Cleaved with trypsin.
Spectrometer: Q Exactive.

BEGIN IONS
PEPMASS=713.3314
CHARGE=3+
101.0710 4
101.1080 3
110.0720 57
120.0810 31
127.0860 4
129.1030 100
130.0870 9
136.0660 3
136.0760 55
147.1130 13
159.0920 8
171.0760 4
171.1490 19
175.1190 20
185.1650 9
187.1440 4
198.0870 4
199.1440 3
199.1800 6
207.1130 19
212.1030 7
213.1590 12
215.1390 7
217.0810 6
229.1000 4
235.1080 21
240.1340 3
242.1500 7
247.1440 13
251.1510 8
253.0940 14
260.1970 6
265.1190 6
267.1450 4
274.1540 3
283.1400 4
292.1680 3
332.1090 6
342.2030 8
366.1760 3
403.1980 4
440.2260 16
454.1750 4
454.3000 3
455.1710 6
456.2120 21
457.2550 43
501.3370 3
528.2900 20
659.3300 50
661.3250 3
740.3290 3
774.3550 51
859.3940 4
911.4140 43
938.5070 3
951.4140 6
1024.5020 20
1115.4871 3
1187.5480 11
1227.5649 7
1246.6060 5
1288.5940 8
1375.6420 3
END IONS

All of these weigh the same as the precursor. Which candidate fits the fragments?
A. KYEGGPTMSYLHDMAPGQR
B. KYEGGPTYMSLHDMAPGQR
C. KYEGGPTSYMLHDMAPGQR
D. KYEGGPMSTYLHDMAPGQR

Choose D, KYEGGPMSTYLHDMAPGQR. Matched b and y ions per candidate: 14 for A, 12 for B, 12 for C and 16 for D.

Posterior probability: 99%
Fragment matches: imm Q at 101.0710 | a1 at 101.1080 | imm H at 110.0720 | imm Y at 136.0760 | y1 at 175.1190 | int GGP at 212.1030 | int PM at 229.1000 | int LH at 251.1510 | int HD at 253.0940 | int TY at 265.1190 | b2-H2O at 274.1540 | int PGQ at 283.1400 | b2 at 292.1680 | int LHD at 366.1760 | b3-H2O at 403.1980 | y4-NH3 at 440.2260 | int HDMA at 455.1710 | y8++ at 456.2120 | y4 at 457.2550 | y5 at 528.2900 | y6 at 659.3300 | b13++ at 740.3290 | y7 at 774.3550 | y16++ at 859.3940 | y8 at 911.4140 | b9 at 951.4140 | y9 at 1024.5020 | y10 at 1187.5480 | b11 at 1227.5649 | y11 at 1288.5940 | y12 at 1375.6420